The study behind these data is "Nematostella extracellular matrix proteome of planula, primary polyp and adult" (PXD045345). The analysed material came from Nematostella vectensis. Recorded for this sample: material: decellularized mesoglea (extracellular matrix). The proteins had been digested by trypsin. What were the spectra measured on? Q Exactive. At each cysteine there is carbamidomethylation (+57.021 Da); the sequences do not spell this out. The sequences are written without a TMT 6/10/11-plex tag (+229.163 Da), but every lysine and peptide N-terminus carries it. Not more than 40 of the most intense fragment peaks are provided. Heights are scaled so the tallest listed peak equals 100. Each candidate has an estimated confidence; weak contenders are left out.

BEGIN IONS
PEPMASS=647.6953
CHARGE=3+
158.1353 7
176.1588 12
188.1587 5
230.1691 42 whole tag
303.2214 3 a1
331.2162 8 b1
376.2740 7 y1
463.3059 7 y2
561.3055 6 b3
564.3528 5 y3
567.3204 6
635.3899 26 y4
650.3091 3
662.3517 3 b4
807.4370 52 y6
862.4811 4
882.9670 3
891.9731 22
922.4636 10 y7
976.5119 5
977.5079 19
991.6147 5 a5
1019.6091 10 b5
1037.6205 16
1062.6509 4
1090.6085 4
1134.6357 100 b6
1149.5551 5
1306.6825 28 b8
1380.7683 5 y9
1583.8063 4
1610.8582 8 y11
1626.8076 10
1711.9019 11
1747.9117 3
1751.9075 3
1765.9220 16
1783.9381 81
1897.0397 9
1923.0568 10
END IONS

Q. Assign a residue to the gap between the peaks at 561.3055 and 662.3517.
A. Gap 101.0462: threonine (T), residue mass 101.0477.

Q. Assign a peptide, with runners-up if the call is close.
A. {"TTETKN(deam)GDATSK": 0.99}

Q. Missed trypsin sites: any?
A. n = 1; after K5.

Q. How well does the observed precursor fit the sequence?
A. A theoretical m/z of 647.6963 puts the error at -1.6 ppm.

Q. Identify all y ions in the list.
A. y1, y2, y3, y4, y6, y7, y9 and y11.